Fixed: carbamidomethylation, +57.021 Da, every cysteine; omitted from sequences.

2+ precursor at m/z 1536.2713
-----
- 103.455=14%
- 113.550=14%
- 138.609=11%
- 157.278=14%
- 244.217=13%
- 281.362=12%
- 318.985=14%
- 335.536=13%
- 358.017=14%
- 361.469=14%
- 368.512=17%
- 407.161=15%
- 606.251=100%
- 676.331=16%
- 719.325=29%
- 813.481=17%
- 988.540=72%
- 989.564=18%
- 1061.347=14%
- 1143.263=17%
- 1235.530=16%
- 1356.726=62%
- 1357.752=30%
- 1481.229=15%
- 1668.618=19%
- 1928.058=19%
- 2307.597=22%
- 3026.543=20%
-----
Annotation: 988.540 is y10+ | 1356.726 is y14+ | 407.161 is b3+ +(carb)-AYE | 606.251 is b5+ +QA | 719.325 is b6+ +L
Peptide call: (carb)-AYEQALQYSPYGSTLPASLPLGSASVTTR
Estimated probability: 0.40
Could also be: something unlisted, probability 0.60

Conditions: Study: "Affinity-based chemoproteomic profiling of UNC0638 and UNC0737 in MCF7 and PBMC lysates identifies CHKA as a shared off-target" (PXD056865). The sample material stems from Homo sapiens. Experimental condition: strain: MCF7; material: whole cell lysate; extract: affinity pull-down on immobilised UNC0965 (biotinylated UNC0638). Proteins were cut into peptides with trypsin. Instrument used: Q Exactive. Note that fragments of known charge are reported as if singly charged.